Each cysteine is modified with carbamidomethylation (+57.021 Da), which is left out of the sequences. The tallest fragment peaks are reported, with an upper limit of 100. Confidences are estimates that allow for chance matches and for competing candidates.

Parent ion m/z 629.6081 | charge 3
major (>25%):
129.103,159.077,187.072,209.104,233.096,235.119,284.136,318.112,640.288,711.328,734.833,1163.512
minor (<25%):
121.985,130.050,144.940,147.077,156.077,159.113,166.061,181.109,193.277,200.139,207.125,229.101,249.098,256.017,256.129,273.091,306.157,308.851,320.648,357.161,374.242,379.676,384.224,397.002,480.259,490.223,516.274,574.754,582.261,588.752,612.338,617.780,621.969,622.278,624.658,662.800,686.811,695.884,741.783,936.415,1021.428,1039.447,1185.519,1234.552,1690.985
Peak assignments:
147.08 → y1
284.14 → y2
640.29 → y5
320.65 → y5^2
711.33 → y6
1163.51 → y10
582.26 → y10^2
1234.55 → y11
617.78 → y11^2
734.83 → y13^2
187.07 → b2
318.11 → b3
1039.45 → b10
588.75 → b11^2
130.05 → y1-NH3
1021.43 → b10-H2O
159.08 → a2
181.11 → int HA-CO
207.13 → int PH-CO
209.10 → int HA
229.10 → int PM
233.10 → int MT
235.12 → int PH
306.16 → int PHA
357.16 → int PMQ
Proposed peptide: DAMTPHAPMSHAPMQHQ [0.99]
Molecular formula: C78H119N25O24S3
Monoisotopic mass: 1885.8022 Da
Mass error: +0.1 ppm
Explained intensity: 61%
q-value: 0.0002
Protein match: Liprin-alpha-1 isoform X1 (LOC113500255, A0A7E5W8E7)
Residues: 847-863
Neutral mass: 1885.802 Da
Order not shown by the fragments: D1-A2, P5-H6, P8-S10, P13-Q15

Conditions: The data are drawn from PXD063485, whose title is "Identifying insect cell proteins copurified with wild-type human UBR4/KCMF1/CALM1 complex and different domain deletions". The sample was sourced from Trichoplusia ni. The sample: strain: High Five cells; material: purified recombinant human UBR4/KCMF1/CALM1 complex with copurified insect proteins; extract: HisTrap affinity and size-exclusion purification. The protease used was Asp-N. The instrument in this experiment was Orbitrap Exploris 480; ions were fragmented by HCD.